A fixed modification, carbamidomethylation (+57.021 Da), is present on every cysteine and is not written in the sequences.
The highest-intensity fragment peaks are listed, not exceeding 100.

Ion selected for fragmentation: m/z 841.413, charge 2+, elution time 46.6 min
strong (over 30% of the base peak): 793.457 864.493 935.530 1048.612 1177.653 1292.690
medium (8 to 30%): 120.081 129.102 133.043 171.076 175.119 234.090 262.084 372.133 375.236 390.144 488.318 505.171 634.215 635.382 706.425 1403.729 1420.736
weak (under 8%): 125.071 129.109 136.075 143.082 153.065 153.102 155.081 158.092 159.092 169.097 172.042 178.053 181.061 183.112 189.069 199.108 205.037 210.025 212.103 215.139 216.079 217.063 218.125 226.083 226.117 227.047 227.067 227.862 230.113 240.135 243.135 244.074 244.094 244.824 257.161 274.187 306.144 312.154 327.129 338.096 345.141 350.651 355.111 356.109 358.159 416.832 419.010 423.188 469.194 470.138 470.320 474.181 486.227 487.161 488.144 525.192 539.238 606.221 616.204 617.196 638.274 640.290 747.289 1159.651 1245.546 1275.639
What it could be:
#1 CTQDELAASAFLTVR [0.99]
Modifications: only the fixed ones
Calculated mass: 1680.8141 Da
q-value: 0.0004
Precursor neutral mass: 1680.811 Da
Order not shown by the fragments: C1-T2
Peak identities: 120.08 (imm F) | 133.04 (a1) | 143.08 (int(AA)) | 158.09 (y1-NH3) | 175.12 (y1) | 212.10 (int(TQ-H2O)) | 215.14 (int(LT)) | 230.11 (int(TQ)) | 234.09 (a2) | 243.14 (int(EL)) | 244.07 (b2-H2O) | 244.09 (int(QD)) | 257.16 (y2-NH3) | 262.08 (b2) | 274.19 (y2) | 306.14 (int(SAF)) | 327.13 (int(TQD-H2O)) | 345.14 (int(TQD)) | 358.16 (int(DEL)) | 372.13 (b3-H2O) | 375.24 (y3) | 390.14 (b3) | 474.18 (int(TQDE)) | 487.16 (b4-H2O) | 488.14 (b4-NH3) | 488.32 (y4) | 505.17 (b4) | 606.22 (a5) | 616.20 (b5-H2O) | 634.22 (b5) | 635.38 (y5) | 706.43 (y6) | 747.29 (b6) | 793.46 (y7) | 864.49 (y8) | 935.53 (y9) | 1048.61 (y10) | 1159.65 (y11-H2O) | 1177.65 (y11) | 1292.69 (y12) | 1403.73 (y13-NH3) | 1420.74 (y13)

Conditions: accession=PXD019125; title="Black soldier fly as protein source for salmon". Origin (species): Salmo salar. The study tested how diets with graded levels of black soldier fly larvae meal or paste, replacing part of the protein of a fishmeal and plant protein control diet, affect gut health, immune response and the skin mucus proteome of pre-smolt Atlantic salmon. Seven diets (two controls, three larvae meal levels, two larvae paste levels) were fed to triplicate tanks for seven weeks, and skin mucus from three fish per diet was analysed by label-free proteomics. Conditions of this sample: material: skin mucus; time: 7 weeks of feeding. The proteins were cleaved with trypsin. Tandem mass spectra were obtained on Q Exactive by means of HCD fragmentation.